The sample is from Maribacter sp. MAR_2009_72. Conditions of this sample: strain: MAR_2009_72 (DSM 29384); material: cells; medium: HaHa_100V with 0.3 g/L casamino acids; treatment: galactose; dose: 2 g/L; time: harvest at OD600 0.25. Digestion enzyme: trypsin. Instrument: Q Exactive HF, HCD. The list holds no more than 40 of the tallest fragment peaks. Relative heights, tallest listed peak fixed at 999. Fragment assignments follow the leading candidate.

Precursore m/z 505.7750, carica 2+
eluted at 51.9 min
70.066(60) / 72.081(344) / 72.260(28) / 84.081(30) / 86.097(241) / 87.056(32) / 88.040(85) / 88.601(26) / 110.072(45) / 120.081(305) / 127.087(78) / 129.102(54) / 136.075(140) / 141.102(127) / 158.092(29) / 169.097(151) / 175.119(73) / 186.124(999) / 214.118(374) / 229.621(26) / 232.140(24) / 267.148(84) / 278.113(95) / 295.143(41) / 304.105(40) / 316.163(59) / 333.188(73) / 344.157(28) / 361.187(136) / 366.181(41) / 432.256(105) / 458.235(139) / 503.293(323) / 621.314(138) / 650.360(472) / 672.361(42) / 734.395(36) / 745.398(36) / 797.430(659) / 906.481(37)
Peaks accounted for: 186.124 a(2), 797.430 y(7), 650.360 y(6), 214.118 b(2), 72.081 V immonium, 503.293 y(5), 120.081 F immonium, 361.187 b(3), 432.256 y(4), 267.148 internal FF-CO, 333.188 y(3), 175.119 y(1), 316.163 y(3)-NH3, 366.181 internal FFA, 295.143 internal FF, 87.056 a(1), 158.092 y(1)-NH3, 344.157 b(3)-NH3, 232.140 y(2)
Likeliest peptide: NVFFAVTGR
ID confidence: firm
Other candidates: none
Formula: C47H71N13O12
Calculated mass: 1009.5345 Da
Matched intensity: 72%
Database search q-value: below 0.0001
Order taken from the database: N1-V2